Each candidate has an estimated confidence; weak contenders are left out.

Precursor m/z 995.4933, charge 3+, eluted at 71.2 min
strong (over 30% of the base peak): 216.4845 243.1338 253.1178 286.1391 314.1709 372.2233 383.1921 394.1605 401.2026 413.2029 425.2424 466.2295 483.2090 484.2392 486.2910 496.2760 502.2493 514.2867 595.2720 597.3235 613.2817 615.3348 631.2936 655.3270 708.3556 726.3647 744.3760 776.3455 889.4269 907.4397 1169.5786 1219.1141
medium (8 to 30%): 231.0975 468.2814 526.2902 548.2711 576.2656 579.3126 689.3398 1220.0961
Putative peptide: LGDVYVNDAFGTAHRAHSSMVGVN[Deamidated]LPQK
Confidence in the match: 0.20
Other contenders: LGDVYVN[Deamidated]DAFGTAHRAHSSMVGVNLPQK, probability 0.20; something else, probability 0.60
The fragments leave the site open.
Fragment annotation, taking the likeliest candidate: 286.1391 b3; 372.2233 y3; 468.2814 y4-NH3; 548.2711 b5; 1169.5786 y22(2+); 1219.1141 y23(2+)

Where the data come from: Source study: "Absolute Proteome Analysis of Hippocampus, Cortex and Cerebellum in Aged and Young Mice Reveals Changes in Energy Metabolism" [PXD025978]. Organism: Mus musculus. Conditions of this sample: strain: C57BL/10J; extract: SDS lysate, MED FASP LysC and trypsin digest. The proteins underwent trypsin digestion. Run on Q Exactive HF, fragmented with HCD.